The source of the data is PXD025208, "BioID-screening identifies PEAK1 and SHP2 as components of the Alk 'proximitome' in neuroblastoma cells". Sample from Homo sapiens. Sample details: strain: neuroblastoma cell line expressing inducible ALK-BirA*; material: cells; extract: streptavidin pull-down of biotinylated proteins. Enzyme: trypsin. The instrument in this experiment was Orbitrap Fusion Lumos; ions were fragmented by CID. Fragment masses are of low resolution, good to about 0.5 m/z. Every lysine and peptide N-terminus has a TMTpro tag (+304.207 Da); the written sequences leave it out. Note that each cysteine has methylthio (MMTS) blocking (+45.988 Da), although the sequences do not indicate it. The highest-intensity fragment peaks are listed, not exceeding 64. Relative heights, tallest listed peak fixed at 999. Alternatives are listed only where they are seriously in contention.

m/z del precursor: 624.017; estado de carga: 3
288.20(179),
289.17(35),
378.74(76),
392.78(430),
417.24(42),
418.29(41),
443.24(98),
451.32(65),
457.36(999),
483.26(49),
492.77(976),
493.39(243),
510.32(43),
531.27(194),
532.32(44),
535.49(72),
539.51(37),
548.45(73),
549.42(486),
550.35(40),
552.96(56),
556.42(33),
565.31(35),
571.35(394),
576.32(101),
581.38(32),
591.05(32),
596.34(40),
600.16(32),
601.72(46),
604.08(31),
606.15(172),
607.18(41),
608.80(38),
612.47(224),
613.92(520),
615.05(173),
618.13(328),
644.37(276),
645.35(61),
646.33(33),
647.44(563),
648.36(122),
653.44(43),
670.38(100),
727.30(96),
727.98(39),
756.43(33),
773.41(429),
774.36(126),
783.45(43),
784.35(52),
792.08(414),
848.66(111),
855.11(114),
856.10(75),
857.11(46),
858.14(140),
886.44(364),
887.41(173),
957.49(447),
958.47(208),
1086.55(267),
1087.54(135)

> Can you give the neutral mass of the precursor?
A neutral mass of 1869.029 Da follows from (m/z − 1.00728) × 3.

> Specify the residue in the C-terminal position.
Arginine (R)

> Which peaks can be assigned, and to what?
288.20 [y(2) +IR], 417.24 [y(3) +E], 531.27 [y(4) +N], 644.37 [y(5) +I], 773.41 [y(6) +E], 886.44 [y(7) +L], 957.49 [y(8) +A], 1086.55 [y(9) +E], 612.47 [y(10)++ +H], 576.32 [b(3) +ISA], 647.44 [b(4) +A], 784.35 [b(5) +H], 392.78 [b(5)++], 457.36 [b(6)++ +E], 492.77 [b(7)++ +A], 549.42 [b(8)++ +L], 613.92 [b(9)++ +E], 670.38 [b(10)++ +I], 792.08 [b(12)++ +NE], 848.66 [b(13)++ +I], 548.45 [a(3)], 727.30 [b(11)++ or y(13)++], 618.13 [p-H2O+++], 532.32 [y(4) M+1], 645.35 [y(5) M+1], 648.36 [b(4) M+1], 774.36 [y(6) M+1], 887.41 [y(7) M+1], 958.47 [y(8) M+1], 1087.54 [y(9) M+1]

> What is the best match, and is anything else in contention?
ISAAHEALEINEIR
Chance of being right: 99%

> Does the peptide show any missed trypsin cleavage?
Missed sites: 0.